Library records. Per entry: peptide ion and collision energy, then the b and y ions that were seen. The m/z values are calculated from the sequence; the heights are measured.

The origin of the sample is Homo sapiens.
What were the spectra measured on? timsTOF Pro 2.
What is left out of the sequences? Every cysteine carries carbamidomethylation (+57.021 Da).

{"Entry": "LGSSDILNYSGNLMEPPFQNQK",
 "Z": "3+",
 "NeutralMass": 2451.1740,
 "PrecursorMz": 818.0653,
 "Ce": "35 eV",
 "mz_values": [429.727, 494.248, 573.288, 686.372, 745.359, 761.394, 858.447, 987.489, 1118.530, 1334.659],
 "intensity_values": [784, 745, 237, 309, 276, 110, 999, 270, 243, 375],
 "assignment": ["y7++", "y8++", "b6+", "b7+", "y13++", "y6+", "y7+", "y8+", "y9+", "b13+"]}

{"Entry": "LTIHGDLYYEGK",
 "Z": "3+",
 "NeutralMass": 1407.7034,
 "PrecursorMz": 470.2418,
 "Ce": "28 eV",
 "mz_values": [333.177, 444.211, 465.282, 496.240, 541.251, 597.793, 603.295, 637.330, 648.317, 659.304, 750.414, 772.388, 887.415, 913.478, 944.436, 1081.495],
 "intensity_values": [299, 328, 303, 417, 999, 615, 356, 740, 501, 659, 510, 485, 400, 259, 263, 222],
 "assignment": ["y3+", "y7++", "b4+", "y4+", "y9++", "y10++", "b10++", "b6+", "y11++", "y5+", "b7+", "y6+", "y7+", "b8+", "y8+", "y9+"]}

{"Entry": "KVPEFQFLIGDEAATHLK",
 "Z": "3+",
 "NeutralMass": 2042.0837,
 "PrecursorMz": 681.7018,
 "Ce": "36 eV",
 "mz_values": [228.171, 260.197, 365.200, 385.214, 397.256, 438.734, 442.727, 454.266, 471.238, 495.276, 498.303, 527.780, 551.818, 569.341, 580.329, 584.322, 601.334, 637.843, 640.378, 657.856, 702.364, 721.886, 729.393, 769.420, 773.401, 795.420, 876.461, 884.447, 892.454, 908.467, 941.469, 948.996, 958.002, 989.545, 1054.553, 1102.630, 1159.651, 1167.637, 1274.678, 1314.705, 1474.758, 1545.795, 1589.832],
 "intensity_values": [29, 44, 62, 117, 142, 37, 55, 28, 150, 99, 234, 80, 32, 86, 5, 24, 34, 45, 59, 81, 59, 53, 267, 137, 13, 40, 424, 63, 32, 172, 999, 21, 23, 57, 209, 32, 29, 75, 27, 24, 15, 17, 10],
 "assignment": ["b2+", "y2+", "b6++", "y7++", "y3+", "b7++", "y8++", "b4+", "y9++", "b8++", "y4+", "y10++", "b9++", "y5+", "b10++", "y11++", "b5+", "b11++", "y6+", "y12++", "b12++", "y13++", "b6+", "y7+", "b14++", "y14++", "b7+", "y8+", "b16++", "y16++", "y9+", "b17++", "y17++", "b8+", "y10+", "b9+", "b10+", "y11+", "b11+", "y12+", "b13+", "b14+", "y14+"]}

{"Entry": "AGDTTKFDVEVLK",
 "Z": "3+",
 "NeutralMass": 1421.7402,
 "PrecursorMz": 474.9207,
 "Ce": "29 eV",
 "mz_values": [345.140, 489.287, 582.283, 587.376, 647.848, 676.359, 702.403, 721.352, 849.472, 977.567],
 "intensity_values": [280, 646, 490, 330, 999, 513, 137, 302, 243, 119],
 "assignment": ["b4+", "y8++", "b11++", "y5+", "y11++", "y12++", "y6+", "b7+", "y7+", "y8+"]}

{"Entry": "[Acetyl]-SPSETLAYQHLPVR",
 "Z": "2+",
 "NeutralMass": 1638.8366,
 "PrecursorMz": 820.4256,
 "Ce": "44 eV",
 "mz_values": [544.225, 657.309, 728.346, 912.505, 983.542, 1096.626, 1413.749],
 "intensity_values": [553, 999, 883, 161, 589, 758, 749],
 "assignment": ["b5+", "b6+", "b7+", "y7+", "y8+", "y9+", "y12+"]}

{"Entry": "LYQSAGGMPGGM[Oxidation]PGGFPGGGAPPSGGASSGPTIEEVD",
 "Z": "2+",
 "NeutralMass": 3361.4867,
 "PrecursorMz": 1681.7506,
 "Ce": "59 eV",
 "mz_values": [405.213, 491.198, 492.245, 563.282, 604.282, 620.304, 677.325, 802.383, 808.366, 859.404, 905.419, 946.436, 962.440, 1019.461, 1033.468, 1104.505, 1161.527, 1218.548, 1305.580, 1402.633, 1499.686, 1524.661, 1627.745, 1684.766],
 "intensity_values": [456, 448, 551, 861, 77, 999, 999, 431, 921, 577, 448, 181, 474, 362, 396, 663, 500, 344, 577, 439, 775, 77, 224, 568],
 "assignment": ["b3+", "y4+", "b4+", "b5+", "y5+", "b6+", "b7+", "y7+", "b8+", "y8+", "b9+", "y9+", "b10+", "b11+", "y10+", "y11+", "y12+", "y13+", "y14+", "y15+", "y16+", "b16+", "y18+", "y19+"]}